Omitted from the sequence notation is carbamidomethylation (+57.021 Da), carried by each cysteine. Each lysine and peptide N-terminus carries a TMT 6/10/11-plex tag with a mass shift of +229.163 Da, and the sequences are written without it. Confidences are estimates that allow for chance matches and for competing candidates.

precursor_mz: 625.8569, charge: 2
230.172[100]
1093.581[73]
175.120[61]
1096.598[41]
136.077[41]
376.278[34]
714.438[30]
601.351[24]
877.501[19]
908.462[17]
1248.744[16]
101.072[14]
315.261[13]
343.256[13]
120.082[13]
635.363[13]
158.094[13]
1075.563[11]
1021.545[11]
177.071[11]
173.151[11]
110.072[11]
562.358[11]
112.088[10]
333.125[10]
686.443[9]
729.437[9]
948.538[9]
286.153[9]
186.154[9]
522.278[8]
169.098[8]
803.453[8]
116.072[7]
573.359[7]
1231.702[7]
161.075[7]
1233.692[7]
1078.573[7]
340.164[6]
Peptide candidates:
  LGNSLYAQR 0.99
Modified residues: only the fixed ones
Molecular formula: C52[13C]4H92N15[15N]O16
Theoretical neutral mass: 1249.6982 Da
Backbone bonds with an ion: 6 of 8
Order taken from the database: G2-S4
Peak labels:
101.07	imm Q
112.09	imm R-NH3
136.08	imm Y
158.09	y1-NH3
175.12	y1
230.17	whole tag
286.15	y2-NH3
315.26	a1
343.26	b1
573.36	a4
601.35	b4
686.44	a5
714.44	b5
877.50	b6
908.46	y8
948.54	b7

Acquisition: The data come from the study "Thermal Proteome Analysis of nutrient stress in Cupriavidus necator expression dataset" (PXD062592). The sample originates from Cupriavidus necator H16. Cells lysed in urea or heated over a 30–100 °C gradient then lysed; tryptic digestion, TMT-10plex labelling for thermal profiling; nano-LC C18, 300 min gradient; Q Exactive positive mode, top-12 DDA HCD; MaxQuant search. Experimental condition: strain: H16; material: cells. Proteolysis: trypsin. Recorded on Q Exactive. Multiply charged fragments may be listed at their singly charged m/z, since the data were charge-deconvoluted.